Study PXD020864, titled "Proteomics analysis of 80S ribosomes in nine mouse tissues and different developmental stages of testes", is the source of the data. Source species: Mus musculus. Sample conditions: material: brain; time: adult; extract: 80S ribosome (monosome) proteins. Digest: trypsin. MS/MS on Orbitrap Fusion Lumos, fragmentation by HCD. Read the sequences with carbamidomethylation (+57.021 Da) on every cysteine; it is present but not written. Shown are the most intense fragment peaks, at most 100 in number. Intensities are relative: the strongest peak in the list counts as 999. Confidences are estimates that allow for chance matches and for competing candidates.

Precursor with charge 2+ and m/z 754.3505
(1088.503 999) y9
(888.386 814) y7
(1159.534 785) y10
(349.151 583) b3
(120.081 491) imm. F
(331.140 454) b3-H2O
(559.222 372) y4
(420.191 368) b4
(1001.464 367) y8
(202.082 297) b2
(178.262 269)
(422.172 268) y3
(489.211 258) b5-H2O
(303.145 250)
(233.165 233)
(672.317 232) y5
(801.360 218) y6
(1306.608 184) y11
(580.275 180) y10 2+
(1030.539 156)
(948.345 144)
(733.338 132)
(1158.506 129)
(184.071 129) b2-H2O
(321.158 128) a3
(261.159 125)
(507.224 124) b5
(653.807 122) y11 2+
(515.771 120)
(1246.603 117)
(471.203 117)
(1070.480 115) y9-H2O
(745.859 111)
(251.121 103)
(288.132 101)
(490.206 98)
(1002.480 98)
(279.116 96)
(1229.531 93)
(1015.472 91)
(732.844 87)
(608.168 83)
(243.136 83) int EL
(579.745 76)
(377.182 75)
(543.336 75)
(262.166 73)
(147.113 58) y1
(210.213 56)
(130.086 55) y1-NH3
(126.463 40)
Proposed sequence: [+43.0058]-GTFASLSELHCDK
Certainty: 0.90
Formula: C63H98N18O23S | Calculated monoisotopic mass: 1506.6773 Da | Mass error: +6.1 ppm | Share of listed intensity explained: 71% | Neutral mass: 1506.686 Da | Order not fixed by the main ion series: G1-T2, C11-D12